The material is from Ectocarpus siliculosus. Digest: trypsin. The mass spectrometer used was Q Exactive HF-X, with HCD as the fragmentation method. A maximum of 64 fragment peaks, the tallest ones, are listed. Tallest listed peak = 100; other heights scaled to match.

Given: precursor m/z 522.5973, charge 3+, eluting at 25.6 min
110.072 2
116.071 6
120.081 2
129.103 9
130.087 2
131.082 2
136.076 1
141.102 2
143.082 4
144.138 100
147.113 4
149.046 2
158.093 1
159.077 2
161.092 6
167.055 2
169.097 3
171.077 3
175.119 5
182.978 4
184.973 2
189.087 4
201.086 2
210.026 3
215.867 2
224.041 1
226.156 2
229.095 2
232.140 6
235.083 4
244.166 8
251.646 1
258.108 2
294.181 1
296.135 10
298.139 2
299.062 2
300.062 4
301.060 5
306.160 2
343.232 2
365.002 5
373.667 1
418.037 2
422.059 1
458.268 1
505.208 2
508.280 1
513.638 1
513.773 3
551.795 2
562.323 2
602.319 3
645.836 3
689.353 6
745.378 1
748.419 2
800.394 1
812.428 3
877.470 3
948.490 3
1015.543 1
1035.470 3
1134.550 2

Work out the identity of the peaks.
129.10 → y1-H2O
130.09 → y1-NH3
147.11 → y1
161.09 → a2
171.08 → b2-H2O
189.09 → b2
226.16 → y2-H2O
244.17 → y2
258.11 → b3-H2O
343.23 → y3
508.28 → y10++
551.80 → y11++
602.32 → y12++
645.84 → y13++
689.35 → y14++

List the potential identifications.
STSSTSSGGSRLDVPK - 99%

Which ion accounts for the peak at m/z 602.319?
The peak at m/z 602.319 is assigned to y12++, which represents the last 12 residues (TSSGGSRLDVPK), charge 2+.

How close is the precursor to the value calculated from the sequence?
Calc. m/z 522.5970, error +0.5 ppm.

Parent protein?
EF-hand domain-containing protein (Esi_0000_0293, D8LB75), residues 1642 to 1657.

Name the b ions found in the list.
b2.